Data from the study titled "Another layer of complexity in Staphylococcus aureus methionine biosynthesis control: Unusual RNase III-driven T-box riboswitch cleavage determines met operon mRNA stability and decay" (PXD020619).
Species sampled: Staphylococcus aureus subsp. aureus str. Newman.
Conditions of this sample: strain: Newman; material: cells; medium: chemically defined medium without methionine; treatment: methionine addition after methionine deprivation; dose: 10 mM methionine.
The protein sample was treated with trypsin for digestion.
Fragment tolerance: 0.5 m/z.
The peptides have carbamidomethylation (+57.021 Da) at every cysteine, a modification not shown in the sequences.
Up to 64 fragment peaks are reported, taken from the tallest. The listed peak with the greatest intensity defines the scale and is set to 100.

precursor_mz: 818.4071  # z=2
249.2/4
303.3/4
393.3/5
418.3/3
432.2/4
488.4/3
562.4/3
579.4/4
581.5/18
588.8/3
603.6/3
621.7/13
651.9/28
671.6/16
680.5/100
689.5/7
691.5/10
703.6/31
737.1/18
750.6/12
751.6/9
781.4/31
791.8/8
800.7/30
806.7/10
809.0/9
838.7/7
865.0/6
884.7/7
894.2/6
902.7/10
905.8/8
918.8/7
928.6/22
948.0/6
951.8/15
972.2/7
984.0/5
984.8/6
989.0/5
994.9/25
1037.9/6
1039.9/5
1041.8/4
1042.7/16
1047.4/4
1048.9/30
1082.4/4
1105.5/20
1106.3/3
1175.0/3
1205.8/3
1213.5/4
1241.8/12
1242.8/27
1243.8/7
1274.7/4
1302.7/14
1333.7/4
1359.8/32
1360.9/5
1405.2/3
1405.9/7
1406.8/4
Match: YLGPYNFTVYDGVK
Match confidence: 99%
Modifications: none | Chemical formula: C79H110N16O22 | Precursor error: +1.0 ppm | Matched intensity: 44% | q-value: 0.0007 | Species: Staphylococcus aureus | Stretches of unproven order: G12-K14
Marked peaks:
- y6, 680.5
- y12, 1359.8
- y7, 781.4
- y11++, 651.9
- y8, 928.6
- y13++, 737.1
- y5, 581.5
- y9, 1042.7
- y12-H2O++, 671.6
- y11, 1302.7
- b6-NH3, 691.5
- y12 isotope, 1360.9
- b11, 1333.7
- a2, 249.2
- y3, 303.3
- y10++, 603.6
- y4, 418.3